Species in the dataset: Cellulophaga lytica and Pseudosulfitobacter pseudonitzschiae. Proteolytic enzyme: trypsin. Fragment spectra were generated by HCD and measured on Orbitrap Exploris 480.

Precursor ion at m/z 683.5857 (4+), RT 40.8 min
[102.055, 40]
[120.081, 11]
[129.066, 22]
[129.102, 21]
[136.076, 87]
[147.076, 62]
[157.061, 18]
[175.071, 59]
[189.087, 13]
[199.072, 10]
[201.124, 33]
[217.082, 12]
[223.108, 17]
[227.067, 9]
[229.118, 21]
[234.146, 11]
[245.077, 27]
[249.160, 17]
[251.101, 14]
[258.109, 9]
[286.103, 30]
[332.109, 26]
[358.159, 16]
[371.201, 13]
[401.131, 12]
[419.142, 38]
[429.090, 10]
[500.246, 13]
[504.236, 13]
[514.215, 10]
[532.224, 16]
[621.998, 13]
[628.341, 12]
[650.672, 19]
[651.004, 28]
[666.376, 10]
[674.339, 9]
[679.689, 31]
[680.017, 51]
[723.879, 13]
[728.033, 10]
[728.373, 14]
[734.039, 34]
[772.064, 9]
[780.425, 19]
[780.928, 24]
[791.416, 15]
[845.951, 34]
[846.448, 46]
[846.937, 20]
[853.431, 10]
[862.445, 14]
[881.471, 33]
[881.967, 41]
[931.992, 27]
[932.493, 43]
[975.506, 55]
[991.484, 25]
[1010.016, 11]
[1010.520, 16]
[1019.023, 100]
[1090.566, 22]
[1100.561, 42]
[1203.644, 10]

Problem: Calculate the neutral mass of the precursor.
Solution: It is 2730.314 Da, since (m/z − 1.00728) × 4 gives that value.

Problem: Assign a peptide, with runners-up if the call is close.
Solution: SSEDLYSSTAMLDKLVEAYKEHSK
P(correct): 99%
Alternative assignments: none found

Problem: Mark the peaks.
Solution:
| m/z | ion |
|---|---|
| 234.146 | y2 +SK |
| 371.201 | y3 +H |
| 500.246 | y4 +E |
| 628.341 | y5 +K |
| 791.416 | y6 +Y |
| 862.445 | y7 +A |
| 991.484 | y8 +E |
| 1090.566 | y9 +V |
| 1203.644 | y10 +L |
| 666.376 | y11(2+) +K |
| 723.879 | y12(2+) +D |
| 780.425 | y13(2+) +L |
| 845.951 | y14(2+) +M |
| 881.471 | y15(2+) +A |
| 931.992 | y16(2+) +T |
| 975.506 | y17(2+) +S |
| 650.672 | y17(3+) |
| 1019.023 | y18(2+) +S |
| 679.689 | y18(3+) |
| 1100.561 | y19(2+) +Y |
| 734.039 | y19(3+) |
| 175.071 | b2 +SS |
| 419.142 | b4 +ED |
| 532.224 | b5 +L |
| 129.102 | y1-18 |
| 1010.016 | y18-18(2+) |
| 1010.520 | y18-17(2+) |
| 157.061 | b2-18 |
| 286.103 | b3-18 |
| 401.131 | b4-18 |
| 514.215 | b5-18 |
| 147.076 | a2 |
| 189.087 | int(ST) |
| 199.072 | int(SE-18) |
| 201.124 | int(DL-28) |
| 217.082 | int(SE) |
| 223.108 | int(YS-28) |
| 227.067 | int(ED-18) |
| 229.118 | int(DL) |
| 245.077 | int(ED) |
| 251.101 | int(YS) |
| 332.109 | int(SED) |
| 358.159 | int(EDL) |
| 102.055 | imm(E) |
| 136.076 | imm(Y) |
| 651.004 | y17(3+) iso1 |
| 780.928 | y13(2+) iso1 |
| 846.448 | y14(2+) iso1 |
| 881.967 | y15(2+) iso1 |
| 932.493 | y16(2+) iso1 |

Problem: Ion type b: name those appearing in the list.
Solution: b2, b4 and b5.

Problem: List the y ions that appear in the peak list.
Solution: y2, y3, y4, y5, y6, y7, y8, y9, y10, y11, y12, y13, y14, y15, y16, y17, y18 and y19.

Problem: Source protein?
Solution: Type III restriction protein res subunit (Celly_2794, F0RB34, Cellulophaga lytica), residues 226 to 249.